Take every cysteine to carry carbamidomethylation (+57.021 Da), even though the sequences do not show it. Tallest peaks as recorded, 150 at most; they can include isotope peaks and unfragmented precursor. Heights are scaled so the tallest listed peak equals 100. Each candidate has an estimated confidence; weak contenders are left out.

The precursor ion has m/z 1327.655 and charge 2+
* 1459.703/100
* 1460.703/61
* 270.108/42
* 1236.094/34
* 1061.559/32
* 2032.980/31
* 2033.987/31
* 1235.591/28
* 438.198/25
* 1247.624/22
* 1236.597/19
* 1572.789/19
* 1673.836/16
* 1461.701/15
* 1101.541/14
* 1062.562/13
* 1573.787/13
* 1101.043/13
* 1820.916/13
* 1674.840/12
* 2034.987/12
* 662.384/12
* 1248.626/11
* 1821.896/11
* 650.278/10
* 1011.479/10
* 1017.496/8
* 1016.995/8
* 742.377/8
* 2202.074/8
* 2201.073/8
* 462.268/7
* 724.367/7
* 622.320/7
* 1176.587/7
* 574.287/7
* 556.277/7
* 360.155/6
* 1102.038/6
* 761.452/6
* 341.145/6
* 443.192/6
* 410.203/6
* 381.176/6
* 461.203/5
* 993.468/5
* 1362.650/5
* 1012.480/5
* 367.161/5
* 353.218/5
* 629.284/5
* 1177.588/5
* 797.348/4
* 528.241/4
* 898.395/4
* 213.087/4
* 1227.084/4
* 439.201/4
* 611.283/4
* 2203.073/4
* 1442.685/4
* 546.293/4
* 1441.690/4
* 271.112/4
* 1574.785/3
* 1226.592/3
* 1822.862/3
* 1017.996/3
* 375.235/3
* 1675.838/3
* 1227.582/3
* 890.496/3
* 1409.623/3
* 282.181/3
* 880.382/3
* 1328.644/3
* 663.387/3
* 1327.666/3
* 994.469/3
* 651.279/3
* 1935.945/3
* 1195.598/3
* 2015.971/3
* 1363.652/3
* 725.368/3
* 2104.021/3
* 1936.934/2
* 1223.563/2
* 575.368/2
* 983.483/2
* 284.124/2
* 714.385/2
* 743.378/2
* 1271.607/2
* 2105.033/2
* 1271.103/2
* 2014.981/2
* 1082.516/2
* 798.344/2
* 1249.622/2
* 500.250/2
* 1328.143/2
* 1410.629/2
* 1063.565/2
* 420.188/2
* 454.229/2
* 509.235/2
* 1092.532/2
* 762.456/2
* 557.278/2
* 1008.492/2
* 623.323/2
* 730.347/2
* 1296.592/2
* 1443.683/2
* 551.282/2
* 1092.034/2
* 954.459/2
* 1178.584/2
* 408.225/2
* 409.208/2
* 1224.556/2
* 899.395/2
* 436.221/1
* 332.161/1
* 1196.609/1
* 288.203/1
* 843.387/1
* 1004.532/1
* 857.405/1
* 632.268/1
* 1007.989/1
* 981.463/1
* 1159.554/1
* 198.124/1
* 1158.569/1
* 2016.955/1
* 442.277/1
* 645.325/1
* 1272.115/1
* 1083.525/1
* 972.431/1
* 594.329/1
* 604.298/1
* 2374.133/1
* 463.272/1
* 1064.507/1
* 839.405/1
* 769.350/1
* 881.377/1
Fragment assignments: 1459.70 (y14); 1460.70 (y14 iso1); 270.11 (int(PGD)); 1236.09 (y24^2+ iso1); 1061.56 (y10); 2032.98 (y19); 2033.99 (y19 iso1); 1235.59 (y24^2+); 438.20 (int(PGDPA)); 1247.62 (y12); 1236.60 (y24^2+ iso2); 1572.79 (y15); 1673.84 (y16); 1461.70 (y14 iso2); 1101.54 (y21^2+ iso1); 1062.56 (y10 iso1); 1573.79 (y15 iso1); 1101.04 (y21^2+); 1820.92 (y17); 1674.84 (y16 iso1); 2034.99 (y19 iso2); 662.38 (y6); 1248.63 (y12 iso1); 1017.50 (y19^2+ iso1); 1017.00 (y19^2+); 2202.07 (y21 iso1); 2201.07 (y21); 462.27 (y4); 622.32 (b7); 1176.59 (y11); 574.29 (int(PDFTL)); 360.16 (int(PDF)); 1102.04 (y21^2+ iso2); 761.45 (y7); 341.15 (int(APGD)); 381.18 (int(DPAP)); 461.20 (int(PDFT)); 1362.65 (y13); 367.16 (int(PGDP)); 1177.59 (y11 iso1); 213.09 (int(DP)); 1227.08 (y24-H2O^2+ iso1); 439.20 (int(PGDPA) iso1); 2203.07 (y21 iso2); 1442.69 (y14-NH3); 1441.69 (y14-H2O); 271.11 (int(PGD) iso1); 1574.79 (y15 iso2); 1226.59 (y24-H2O^2+); 1018.00 (y19^2+ iso2); 375.24 (y3); 1675.84 (y16 iso2); 1227.58 (y24-H2O^2+ iso2); 890.50 (y8); 282.18 (b3); 663.39 (y6 iso1); 1935.95 (y18); 1195.60 (b12); 2015.97 (y19-H2O iso1); 1363.65 (y13 iso1); 2104.02 (y20); 1936.93 (y18 iso1); 284.12 (int(DPA)); 1271.61 (y25^2+ iso1); 2105.03 (y20 iso1); 1271.10 (y25^2+); 2014.98 (y19-H2O); 1082.52 (b11); 1249.62 (y12 iso2); 1063.57 (y10 iso2); 454.23 (b5); 1092.53 (y21-H2O^2+ iso1); 762.46 (y7 iso1); 1008.49 (y19-H2O^2+ iso1); 623.32 (b7 iso1); 1443.68 (y14-NH3 iso1); 551.28 (b6); 1092.03 (y21-H2O^2+); 1178.58 (y11 iso2); 436.22 (b5-H2O); 1196.61 (b12 iso1); 288.20 (y2); 1004.53 (y9); 1007.99 (y19-H2O^2+); 981.46 (b10); 1272.12 (y25^2+ iso2); 1083.53 (b11 iso1); 594.33 (a7); 463.27 (y4 iso1); 1064.51 (b11-H2O)
Sequences that fit: {"LAPGDPAPDFTLPDADGNEVSLSSLR": "99%"}
Mods: none; Chemical formula: C115H180N30O42; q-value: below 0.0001; Source protein: thioredoxin-dependent peroxiredoxin (FRAAL1523, Q0RQJ5); Position in protein: 10-35; Protein's organism: Frankia alni; Order taken from the database: G4-D5, S21-L22, L25-R26

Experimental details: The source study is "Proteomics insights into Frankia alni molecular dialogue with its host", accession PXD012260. The sample comes from Frankia alni ACN14a. Protease for the digest: trypsin. Data acquired on Q Exactive.